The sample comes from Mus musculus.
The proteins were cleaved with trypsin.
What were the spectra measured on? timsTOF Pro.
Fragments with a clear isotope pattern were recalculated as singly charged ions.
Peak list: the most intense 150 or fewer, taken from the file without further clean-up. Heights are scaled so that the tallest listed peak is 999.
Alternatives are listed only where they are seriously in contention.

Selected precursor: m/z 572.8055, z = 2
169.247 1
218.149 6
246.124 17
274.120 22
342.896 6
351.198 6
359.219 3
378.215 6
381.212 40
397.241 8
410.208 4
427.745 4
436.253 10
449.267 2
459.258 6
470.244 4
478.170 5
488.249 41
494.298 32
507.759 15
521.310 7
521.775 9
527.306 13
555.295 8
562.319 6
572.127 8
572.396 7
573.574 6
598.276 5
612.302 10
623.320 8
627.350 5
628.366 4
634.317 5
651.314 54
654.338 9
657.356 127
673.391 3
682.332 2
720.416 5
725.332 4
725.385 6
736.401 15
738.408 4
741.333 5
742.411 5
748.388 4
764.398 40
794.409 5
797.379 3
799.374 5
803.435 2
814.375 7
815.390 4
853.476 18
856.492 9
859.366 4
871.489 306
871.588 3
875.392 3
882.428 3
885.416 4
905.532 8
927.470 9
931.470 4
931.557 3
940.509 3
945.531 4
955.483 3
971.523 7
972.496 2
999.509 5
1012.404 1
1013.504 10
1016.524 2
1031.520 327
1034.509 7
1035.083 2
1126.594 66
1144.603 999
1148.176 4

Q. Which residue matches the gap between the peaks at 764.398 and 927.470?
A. Observed difference: 163.072. Matching residue: tyrosine (Y). Residue mass: 163.063.

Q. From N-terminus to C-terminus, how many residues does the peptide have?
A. A total of 8 residues.

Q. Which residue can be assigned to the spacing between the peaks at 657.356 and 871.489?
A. The residue mass of lysine (K) with hydroxyisobutyrylation is 214.132, which matches the gap of 214.133.

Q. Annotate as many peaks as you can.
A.
* 218.149 = y2+ +AK
* 381.212 = y3+ +Y
* 494.298 = y4+ +I
* 657.356 = y5+ +Y
* 871.489 = y6+ +K[hydroxyisobutyryl]
* 436.253 = y6++
* 1031.520 = y7+ +C[Carbamidomethyl]
* 274.120 = b2+ +LC[Carbamidomethyl]
* 488.249 = b3+ +K[hydroxyisobutyryl]
* 651.314 = b4+ +Y
* 764.398 = b5+ +I
* 927.470 = b6+ +Y
* 470.244 = b3-H2O+
* 246.124 = a2+
* 623.320 = a4+
* 736.401 = a5+
* 1144.603 = prec+

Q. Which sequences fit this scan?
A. LC[Carbamidomethyl]K[hydroxyisobutyryl]YIYAK (0.90)